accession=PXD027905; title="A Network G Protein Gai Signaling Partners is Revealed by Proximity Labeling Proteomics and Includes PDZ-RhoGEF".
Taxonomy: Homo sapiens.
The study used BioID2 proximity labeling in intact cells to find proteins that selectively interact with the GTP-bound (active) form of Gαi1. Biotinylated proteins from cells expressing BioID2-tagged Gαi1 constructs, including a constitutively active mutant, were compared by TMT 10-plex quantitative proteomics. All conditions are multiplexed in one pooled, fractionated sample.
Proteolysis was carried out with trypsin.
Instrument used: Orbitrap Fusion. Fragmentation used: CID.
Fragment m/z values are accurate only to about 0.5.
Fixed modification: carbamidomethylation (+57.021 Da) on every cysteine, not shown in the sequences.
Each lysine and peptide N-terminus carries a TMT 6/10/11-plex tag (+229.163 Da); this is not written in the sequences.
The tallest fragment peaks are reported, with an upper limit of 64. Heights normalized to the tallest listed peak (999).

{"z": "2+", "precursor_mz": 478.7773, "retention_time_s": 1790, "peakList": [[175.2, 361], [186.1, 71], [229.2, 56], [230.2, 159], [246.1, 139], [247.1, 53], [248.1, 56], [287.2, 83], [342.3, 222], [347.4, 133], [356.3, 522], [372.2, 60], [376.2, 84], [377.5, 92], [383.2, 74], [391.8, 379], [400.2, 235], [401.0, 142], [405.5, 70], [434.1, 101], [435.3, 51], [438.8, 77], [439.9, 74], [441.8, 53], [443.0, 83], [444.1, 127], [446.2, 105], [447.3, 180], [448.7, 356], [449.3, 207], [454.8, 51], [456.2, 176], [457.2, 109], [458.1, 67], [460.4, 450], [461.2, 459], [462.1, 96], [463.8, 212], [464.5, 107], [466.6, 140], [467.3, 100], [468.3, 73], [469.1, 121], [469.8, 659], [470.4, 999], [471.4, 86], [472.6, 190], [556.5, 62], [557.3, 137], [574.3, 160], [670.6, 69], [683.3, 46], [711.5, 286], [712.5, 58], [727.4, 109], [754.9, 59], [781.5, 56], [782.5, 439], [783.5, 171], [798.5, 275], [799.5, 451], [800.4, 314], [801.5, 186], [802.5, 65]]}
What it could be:
- GLSSHAR: 99%
Modified residues: only the fixed ones; Molecular formula: C37[13C]4H70N13[15N]O12; Theoretical neutral mass: 955.5402 Da; Matched intensity: 34%; Cleavages seen: 5 of 6; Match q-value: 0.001; From protein: Protein Wiz (WIZ, O95785); Order not shown by the fragments: none
Labelled peaks:
| m/z | ion |
|---|---|
| 175.2 | y1 |
| 246.1 | y2 |
| 383.2 | y3 |
| 557.3 | y5 |
| 287.2 | b1 |
| 400.2 | b2 |
| 574.3 | b4 |
| 711.5 | b5 |
| 356.3 | b5^2 |
| 782.5 | b6 |
| 391.8 | b6^2 |
| 229.2 | y2-17 |
| 556.5 | b4-18 |
| 372.2 | a2 |
| 683.3 | a5 |
| 469.8 | parent-18^2 |
| 712.5 | b5+i |
| 783.5 | b6+i |